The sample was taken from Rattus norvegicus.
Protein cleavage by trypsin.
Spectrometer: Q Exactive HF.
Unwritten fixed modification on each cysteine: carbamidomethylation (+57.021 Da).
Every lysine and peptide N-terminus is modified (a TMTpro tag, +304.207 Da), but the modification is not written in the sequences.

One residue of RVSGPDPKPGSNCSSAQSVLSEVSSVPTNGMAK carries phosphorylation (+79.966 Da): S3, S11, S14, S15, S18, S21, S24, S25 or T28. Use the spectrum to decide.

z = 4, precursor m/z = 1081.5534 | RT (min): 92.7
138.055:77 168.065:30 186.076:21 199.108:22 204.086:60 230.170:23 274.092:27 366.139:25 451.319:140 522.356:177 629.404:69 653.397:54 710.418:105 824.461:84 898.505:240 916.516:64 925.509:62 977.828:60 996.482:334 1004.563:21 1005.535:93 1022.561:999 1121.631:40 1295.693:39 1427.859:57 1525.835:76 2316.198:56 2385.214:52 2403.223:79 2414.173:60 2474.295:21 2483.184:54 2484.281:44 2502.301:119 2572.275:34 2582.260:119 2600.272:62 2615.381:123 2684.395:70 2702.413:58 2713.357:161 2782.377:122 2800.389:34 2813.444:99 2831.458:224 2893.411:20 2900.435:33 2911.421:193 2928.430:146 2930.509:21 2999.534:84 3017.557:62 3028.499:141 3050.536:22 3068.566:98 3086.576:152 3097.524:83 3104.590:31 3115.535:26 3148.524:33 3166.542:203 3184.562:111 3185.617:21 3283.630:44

Fits S3, not S11: b6+ at 996.482 and b8+ at 1525.835. The observation of b6+ at 996.482 and b8+ at 1525.835 is consistent with S3 and inconsistent with S14. Checked against b6+ at 996.482 and b8+ at 1525.835: S3 fits, no fit for S15. The modification lies on S3, hence RVS(ph)GPDPKPGSNCSSAQSVLSEVSSVPTNGMAK.

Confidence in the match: fairly confident
Fragment annotation:
mz,ion
199.108,internal-PT
451.319,y1+
522.356,y2+
629.404,b3-H3PO4+
653.397,y3+
710.418,y4+
824.461,y5+
898.505,b6-H3PO4+
925.509,y6+
996.482,b6+
1005.535,y7-NH3+
1022.561,y7+
1121.631,y8+
1295.693,y10+
1427.859,b8-H3PO4+
1525.835,b8+
2316.198,b17-H3PO4+
2403.223,b18-H3PO4+
2414.173,b17+
2483.184,b18-H2O+
2502.301,b19-H3PO4+
2572.275,a19+
2582.260,b19-H2O+
2600.272,b19+
2615.381,b20-H3PO4+
2702.413,b21-H3PO4+
2713.357,b20+
2782.377,b21-H2O+
2800.389,b21+
2831.458,b22-H3PO4+
2911.421,b22-H2O+
2930.509,b23-H3PO4+
3017.557,b24-H3PO4+
3028.499,b23+
3097.524,b24-H2O+
3104.590,b25-H3PO4+
3115.535,b24+
3184.562,b25-H2O+
3283.630,b26-H2O+